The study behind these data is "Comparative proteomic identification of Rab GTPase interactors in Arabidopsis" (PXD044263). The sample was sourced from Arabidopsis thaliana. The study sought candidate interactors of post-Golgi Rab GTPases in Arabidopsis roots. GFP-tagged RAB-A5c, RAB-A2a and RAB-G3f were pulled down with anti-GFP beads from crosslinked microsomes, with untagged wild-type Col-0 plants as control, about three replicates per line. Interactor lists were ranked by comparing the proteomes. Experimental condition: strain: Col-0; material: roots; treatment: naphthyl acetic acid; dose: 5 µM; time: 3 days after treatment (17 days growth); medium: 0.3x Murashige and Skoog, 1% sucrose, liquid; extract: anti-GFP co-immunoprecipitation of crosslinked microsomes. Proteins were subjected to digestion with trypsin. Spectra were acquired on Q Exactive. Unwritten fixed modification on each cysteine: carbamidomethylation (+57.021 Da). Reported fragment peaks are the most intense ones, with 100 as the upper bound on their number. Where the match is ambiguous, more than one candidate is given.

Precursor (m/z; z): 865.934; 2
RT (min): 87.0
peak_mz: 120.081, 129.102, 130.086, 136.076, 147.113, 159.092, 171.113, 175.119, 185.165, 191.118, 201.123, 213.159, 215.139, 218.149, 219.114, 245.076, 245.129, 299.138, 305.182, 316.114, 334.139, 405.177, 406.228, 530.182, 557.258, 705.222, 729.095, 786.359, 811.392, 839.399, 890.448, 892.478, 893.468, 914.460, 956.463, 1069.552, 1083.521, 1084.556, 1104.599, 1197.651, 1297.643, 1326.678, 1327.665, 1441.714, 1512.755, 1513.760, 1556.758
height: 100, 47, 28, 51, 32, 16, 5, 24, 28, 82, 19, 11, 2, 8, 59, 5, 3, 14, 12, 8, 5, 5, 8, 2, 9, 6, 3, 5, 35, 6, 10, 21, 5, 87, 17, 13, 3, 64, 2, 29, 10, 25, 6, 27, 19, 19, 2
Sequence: AFADELGIPFLETSAK with a sodium ion in place of a proton (+21.982 Da) (unlocalised), probability 0.90
Assignments: imm F at 120.081, y1-H2O at 129.102, y1-NH3 at 130.086, y1 at 147.113, internal LG at 171.113, a2 at 191.118, y2-NH3 at 201.123, y2 at 218.149, b2 at 219.114, internal DE at 245.076, internal PF at 245.129, y3 at 305.182, internal ADE at 316.114, internal FAD at 334.139, b4 at 405.177, y4 at 406.228, y5 at 557.258, b9 at 914.460, y10 at 1084.556, y11 at 1197.651, y12 at 1326.678, y13 at 1441.714, y14 at 1512.755, y14 13C at 1513.760